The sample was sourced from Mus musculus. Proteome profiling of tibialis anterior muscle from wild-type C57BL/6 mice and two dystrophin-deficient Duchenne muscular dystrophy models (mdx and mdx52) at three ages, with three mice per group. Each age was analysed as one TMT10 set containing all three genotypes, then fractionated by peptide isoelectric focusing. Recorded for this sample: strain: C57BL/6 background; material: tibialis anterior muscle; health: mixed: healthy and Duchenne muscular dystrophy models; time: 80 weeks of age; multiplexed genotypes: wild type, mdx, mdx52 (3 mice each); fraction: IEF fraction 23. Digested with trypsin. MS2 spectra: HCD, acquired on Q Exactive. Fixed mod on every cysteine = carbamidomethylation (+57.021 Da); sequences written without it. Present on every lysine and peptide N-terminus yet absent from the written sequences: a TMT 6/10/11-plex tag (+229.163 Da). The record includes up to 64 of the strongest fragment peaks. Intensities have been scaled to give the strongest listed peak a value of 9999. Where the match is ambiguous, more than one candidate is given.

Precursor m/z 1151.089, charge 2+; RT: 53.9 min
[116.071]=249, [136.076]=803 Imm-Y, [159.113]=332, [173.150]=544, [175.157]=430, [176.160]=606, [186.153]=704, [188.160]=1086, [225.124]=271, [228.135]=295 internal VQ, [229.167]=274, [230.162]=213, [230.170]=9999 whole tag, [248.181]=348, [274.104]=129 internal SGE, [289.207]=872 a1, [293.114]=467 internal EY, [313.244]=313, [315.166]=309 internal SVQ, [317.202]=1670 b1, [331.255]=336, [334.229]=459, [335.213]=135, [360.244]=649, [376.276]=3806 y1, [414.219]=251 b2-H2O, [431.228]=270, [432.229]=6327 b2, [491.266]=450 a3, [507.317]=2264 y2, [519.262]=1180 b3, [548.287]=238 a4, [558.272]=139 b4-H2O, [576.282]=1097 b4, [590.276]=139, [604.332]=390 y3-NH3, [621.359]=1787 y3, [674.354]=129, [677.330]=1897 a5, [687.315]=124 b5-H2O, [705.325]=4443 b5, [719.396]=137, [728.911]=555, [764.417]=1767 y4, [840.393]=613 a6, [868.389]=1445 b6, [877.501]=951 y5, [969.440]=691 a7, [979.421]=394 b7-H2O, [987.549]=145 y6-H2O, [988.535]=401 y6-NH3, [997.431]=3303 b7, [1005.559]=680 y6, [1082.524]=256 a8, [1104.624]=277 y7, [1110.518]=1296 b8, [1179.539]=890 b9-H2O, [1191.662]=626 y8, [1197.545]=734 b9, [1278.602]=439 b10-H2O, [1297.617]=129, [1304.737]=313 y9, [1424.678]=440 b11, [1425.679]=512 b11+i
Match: SDSGEYELSVQIE[Methyl]NMK (0.90)
PTMs: methylation on E13
Elemental formula: C93[13C]8H163N21[15N]2O35S
Calculated monoisotopic mass: 2300.1612 Da
Explained intensity: 87%
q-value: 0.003
Organism: Mus musculus
Order not fixed by the main ion series: none